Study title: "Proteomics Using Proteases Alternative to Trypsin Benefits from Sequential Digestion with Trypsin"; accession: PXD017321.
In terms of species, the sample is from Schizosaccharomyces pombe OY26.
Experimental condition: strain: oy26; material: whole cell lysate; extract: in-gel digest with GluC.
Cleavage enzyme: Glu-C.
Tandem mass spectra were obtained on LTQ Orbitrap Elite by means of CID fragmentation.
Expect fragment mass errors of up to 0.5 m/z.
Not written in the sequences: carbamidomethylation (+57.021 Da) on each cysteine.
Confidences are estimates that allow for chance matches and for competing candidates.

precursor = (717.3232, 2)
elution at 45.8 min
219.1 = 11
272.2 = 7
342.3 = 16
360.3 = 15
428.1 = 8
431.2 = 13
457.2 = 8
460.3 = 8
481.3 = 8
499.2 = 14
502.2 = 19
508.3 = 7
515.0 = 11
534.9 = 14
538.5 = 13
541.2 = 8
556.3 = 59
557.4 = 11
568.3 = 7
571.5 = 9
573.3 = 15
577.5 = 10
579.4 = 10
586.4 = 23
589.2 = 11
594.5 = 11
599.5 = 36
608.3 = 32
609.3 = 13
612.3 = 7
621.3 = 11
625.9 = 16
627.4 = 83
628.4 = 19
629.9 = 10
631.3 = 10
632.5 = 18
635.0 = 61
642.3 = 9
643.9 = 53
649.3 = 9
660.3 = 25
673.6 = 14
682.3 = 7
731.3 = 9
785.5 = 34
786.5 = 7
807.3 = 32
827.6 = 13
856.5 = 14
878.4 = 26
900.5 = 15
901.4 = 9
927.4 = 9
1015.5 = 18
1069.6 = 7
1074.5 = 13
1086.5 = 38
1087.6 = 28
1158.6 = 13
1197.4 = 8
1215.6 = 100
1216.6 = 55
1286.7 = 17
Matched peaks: 219.1 -> y2, 649.3 -> y6, 807.3 -> y8, 878.4 -> y9, 1074.5 -> y11, 360.3 -> b4, 457.2 -> b5, 556.3 -> b6, 627.4 -> b7, 785.5 -> b9, 900.5 -> b10, 1015.5 -> b11, 508.3 -> b11(2+), 1086.5 -> b12, 1215.6 -> b13, 608.3 -> b13(2+), 1286.7 -> b14, 643.9 -> b14(2+), 631.3 -> y6-18, 342.3 -> b4-18, 1069.6 -> b12-17, 599.5 -> a7 or b13-18(2+), 557.4 -> b6 13C, 628.4 -> b7 13C, 786.5 -> b9 13C, 901.4 -> b10 13C, 1087.6 -> b12 13C, 1216.6 -> b13 13C
Peptide candidates:
1. KSGSPVASADDAEAE [99%]
Elemental formula: C57H92N16O27; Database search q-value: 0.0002; Source protein: Protein sey1 (sey1, Q9UTE0); Protein's organism: Schizosaccharomyces pombe; Observed mass: 1432.632 Da; Order not fixed by the main ion series: K1-S4, S8-A9